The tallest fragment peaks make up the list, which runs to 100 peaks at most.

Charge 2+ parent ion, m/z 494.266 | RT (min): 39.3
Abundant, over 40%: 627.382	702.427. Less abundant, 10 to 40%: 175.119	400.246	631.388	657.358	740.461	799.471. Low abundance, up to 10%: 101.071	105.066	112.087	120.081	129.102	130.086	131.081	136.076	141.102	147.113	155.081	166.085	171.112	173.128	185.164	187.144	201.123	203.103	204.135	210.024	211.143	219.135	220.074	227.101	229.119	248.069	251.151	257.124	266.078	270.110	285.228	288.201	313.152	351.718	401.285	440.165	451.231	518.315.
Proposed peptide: SC(+57.02)LPELLR (prob. 0.98)
Modifications: carbamidomethylation on C2; Formula: C42H74N12O13S; Theoretical neutral mass: 986.5219 Da; Matched intensity: 40%; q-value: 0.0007; Source protein: Uncharacterized protein (CHLRE_12g540400v5, A8IYU6); Protein's organism: Chlamydomonas reinhardtii; Measured neutral mass: 986.517 Da; Residues whose order the peaks leave open: S1-C2, P4-E5
Fragment ions: 112.09 is imm(R-NH3); 175.12 is y1; 220.07 is a2; 248.07 is b2; 288.20 is y2; 401.29 is y3; 627.38 is y5; 740.46 is y6

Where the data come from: The biological material was derived from Chlamydomonas reinhardtii. Experimental condition: material: cells, membrane-enriched pellet; treatment: UV-B; time: 16 h; medium: High Salt Medium. The protein sample was treated with trypsin for digestion. Instrument of acquisition: Q Exactive HF.